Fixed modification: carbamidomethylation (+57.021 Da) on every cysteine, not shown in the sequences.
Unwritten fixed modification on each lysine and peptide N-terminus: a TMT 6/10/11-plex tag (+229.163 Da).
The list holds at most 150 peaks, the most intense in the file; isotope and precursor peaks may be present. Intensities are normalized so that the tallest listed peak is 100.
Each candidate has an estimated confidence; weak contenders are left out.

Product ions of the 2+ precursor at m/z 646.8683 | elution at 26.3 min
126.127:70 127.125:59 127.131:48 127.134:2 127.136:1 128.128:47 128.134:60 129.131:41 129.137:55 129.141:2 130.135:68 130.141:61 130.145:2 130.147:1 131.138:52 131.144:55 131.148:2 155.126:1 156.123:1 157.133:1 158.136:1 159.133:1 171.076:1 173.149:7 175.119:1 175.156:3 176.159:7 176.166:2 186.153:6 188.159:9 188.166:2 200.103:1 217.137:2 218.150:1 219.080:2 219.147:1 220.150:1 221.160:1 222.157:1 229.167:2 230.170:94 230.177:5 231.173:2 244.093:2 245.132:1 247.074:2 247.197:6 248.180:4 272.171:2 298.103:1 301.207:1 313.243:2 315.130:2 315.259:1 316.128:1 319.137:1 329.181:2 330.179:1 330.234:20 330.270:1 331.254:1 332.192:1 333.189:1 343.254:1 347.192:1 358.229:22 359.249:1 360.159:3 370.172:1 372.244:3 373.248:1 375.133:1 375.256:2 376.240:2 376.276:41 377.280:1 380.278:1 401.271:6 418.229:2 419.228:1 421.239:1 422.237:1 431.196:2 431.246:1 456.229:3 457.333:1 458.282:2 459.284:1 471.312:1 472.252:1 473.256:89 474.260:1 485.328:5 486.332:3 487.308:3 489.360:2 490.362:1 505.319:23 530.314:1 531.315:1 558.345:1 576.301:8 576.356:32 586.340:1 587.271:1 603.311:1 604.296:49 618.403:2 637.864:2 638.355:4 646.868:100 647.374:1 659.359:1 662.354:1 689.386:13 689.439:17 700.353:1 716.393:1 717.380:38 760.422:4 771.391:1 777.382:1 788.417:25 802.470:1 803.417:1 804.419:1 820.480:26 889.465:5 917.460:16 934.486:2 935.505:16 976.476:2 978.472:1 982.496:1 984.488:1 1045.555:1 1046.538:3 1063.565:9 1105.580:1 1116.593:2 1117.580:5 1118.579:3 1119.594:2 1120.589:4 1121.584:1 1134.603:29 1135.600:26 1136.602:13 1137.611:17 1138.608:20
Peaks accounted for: 126.13 -> tag reporter | 127.13 -> tag reporter | 127.13 -> tag reporter | 127.13 -> tag reporter | 127.14 -> tag reporter | 128.13 -> tag reporter | 128.13 -> tag reporter | 129.13 -> tag reporter | 129.14 -> tag reporter | 129.14 -> tag reporter | 130.14 -> tag reporter | 130.14 -> tag reporter | 130.15 -> tag reporter | 130.15 -> tag reporter | 131.14 -> tag reporter | 131.14 -> tag reporter | 131.15 -> tag reporter | 217.14 -> ML-CO internal | 219.08 -> DM-CO internal | 230.17 -> intact tag | 231.17 -> intact tag isotope | 245.13 -> ML internal | 247.07 -> DM internal | 330.23 -> a1 | 358.23 -> b1 | 359.25 -> y1-NH3 | 360.16 -> DML internal | 376.28 -> y1 | 377.28 -> y1 isotope | 431.20 -> DMLA internal | 456.23 -> b2-NH3 | 473.26 -> b2 | 474.26 -> b2 isotope | 487.31 -> y2-H2O | 505.32 -> y2 | 558.35 -> y3-H2O | 576.30 -> a3 | 576.36 -> y3 | 587.27 -> b3-NH3 | 604.30 -> b3 | 637.86 -> prec-H2O++ | 638.36 -> prec-NH3++ | 646.87 -> prec++ | 647.37 -> prec++ isotope | 689.39 -> a4 | 689.44 -> y4 | 700.35 -> b4-NH3 | 717.38 -> b4 | 760.42 -> a5 | 771.39 -> b5-NH3 | 788.42 -> b5 | 802.47 -> y5-H2O | 820.48 -> y5 | 889.47 -> a6 | 917.46 -> b6 | 935.51 -> y6
Likeliest peptide: QDMLAEK, 99%
Mods: only the fixed ones | Formula: C50[13C]8H99N11[15N]2O17S | Theoretical neutral mass: 1291.7212 Da | Precursor mass error: +0.7 ppm | Backbone bonds with an ion: 6 of 6 | From protein: Guanine nucleotide-binding protein G(olf) subunit alpha (Gnal, P38406) | Precursor neutral mass: 1291.722 Da | Residues the ladder does not order: none

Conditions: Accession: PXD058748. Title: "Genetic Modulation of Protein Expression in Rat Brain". The biological source of the sample is Rattus norvegicus. The sample: material: whole brain. Digestion enzyme: trypsin. Fragmentation: HCD; instrument: Orbitrap Fusion.